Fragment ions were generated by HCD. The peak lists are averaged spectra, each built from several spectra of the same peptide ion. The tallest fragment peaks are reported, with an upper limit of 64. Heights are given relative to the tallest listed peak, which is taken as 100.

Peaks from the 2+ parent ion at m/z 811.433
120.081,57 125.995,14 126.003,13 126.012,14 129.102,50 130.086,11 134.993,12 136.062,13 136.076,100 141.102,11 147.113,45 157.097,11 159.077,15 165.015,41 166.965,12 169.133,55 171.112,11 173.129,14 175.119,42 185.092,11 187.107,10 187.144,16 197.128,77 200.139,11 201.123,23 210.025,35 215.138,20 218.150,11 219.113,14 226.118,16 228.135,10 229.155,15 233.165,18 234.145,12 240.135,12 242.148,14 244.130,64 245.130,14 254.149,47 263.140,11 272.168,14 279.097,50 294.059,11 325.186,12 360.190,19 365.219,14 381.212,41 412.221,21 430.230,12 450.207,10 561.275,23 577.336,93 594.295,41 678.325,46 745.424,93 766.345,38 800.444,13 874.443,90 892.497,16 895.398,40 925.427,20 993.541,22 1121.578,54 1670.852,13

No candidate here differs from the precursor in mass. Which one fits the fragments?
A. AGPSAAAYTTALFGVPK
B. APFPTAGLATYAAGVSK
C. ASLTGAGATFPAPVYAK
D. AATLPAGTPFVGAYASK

(C)

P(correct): 99%
Fragment annotation:
| m/z | ion |
|---|---|
| 147.113 | y1 |
| 218.150 | y2 |
| 381.212 | y3 |
| 577.336 | y5 |
| 745.424 | y7 |
| 892.497 | y8 |
| 993.541 | y9 |
| 159.077 | b2 |
| 430.230 | b5 |
| 129.102 | y1-H2O |
| 130.086 | y1-NH3 |
| 200.139 | y2-H2O |
| 201.123 | y2-NH3 |
| 254.149 | b3-H2O |
| 412.221 | b5-H2O |
| 360.190 | internal-PVY |
| 365.219 | internal-PAPV |
| 120.081 | imm F |
| 136.076 | imm Y |